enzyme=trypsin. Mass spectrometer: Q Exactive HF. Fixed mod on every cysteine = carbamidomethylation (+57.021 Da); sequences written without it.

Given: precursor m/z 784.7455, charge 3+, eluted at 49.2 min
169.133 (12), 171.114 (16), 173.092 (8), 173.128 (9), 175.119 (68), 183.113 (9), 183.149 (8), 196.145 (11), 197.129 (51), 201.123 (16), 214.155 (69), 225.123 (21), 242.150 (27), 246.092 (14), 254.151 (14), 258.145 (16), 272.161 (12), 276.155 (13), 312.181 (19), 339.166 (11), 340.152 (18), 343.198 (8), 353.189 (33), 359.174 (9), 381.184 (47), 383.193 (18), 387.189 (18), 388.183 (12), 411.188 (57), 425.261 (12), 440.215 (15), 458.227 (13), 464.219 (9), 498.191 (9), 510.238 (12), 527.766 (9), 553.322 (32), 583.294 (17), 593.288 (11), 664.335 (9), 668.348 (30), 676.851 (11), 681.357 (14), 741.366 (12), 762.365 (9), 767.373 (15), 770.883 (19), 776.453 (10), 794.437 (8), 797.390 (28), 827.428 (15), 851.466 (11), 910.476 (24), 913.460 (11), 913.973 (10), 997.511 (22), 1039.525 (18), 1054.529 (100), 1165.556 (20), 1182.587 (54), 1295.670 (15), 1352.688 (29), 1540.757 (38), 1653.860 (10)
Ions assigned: 175.119 -> y1 +R; 312.181 -> y2 +H; 425.261 -> y3 +L; 553.322 -> y4 +Q; 668.348 -> y5 +D; 797.390 -> y6 +E; 910.476 -> y7 +L; 997.511 -> y8 +S; 1054.529 -> y9 +G; 527.766 -> y9(2+); 1182.587 -> y10 +Q; 1295.670 -> y11 +L; 1352.688 -> y12 +G; 676.851 -> y12(2+); 1540.757 -> y14 +GM; 770.883 -> y14(2+); 1653.860 -> y15 +I; 827.428 -> y15(2+); 913.460 -> y17(2+) +TA; 242.150 -> b2 +QL; 1165.556 -> y10-NH3; 762.365 -> y14-NH3(2+); 225.123 -> b2-NH3; 339.166 -> b3-H2O; 340.152 -> b3-NH3; 411.188 -> b4-NH3; 681.357 -> b7-H2O; 794.437 -> b8-H2O; 851.466 -> b9-H2O; 1039.525 -> b11-H2O; 214.155 -> a2; 171.114 -> int(AV); 173.092 -> int(TA); 173.128 -> int(VT-CO); 183.113 -> int(VT-H2O); 201.123 -> int(VT); 246.092 -> int(GMG); 254.151 -> int(AVT-H2O); 258.145 -> int(GSL); 272.161 -> int(AVT); 343.198 -> int(AVTA); 359.174 -> int(IGMG); 387.189 -> int(DAVT)
Possible identities:
  QLDAVTAIGMGLQGSLEDQLHR [99%]
PTMs: none
Molecular formula: C99H166N30O34S
Error: +10.3 ppm
Bond coverage: 16 of 21
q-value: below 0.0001
Neutral mass: 2351.215 Da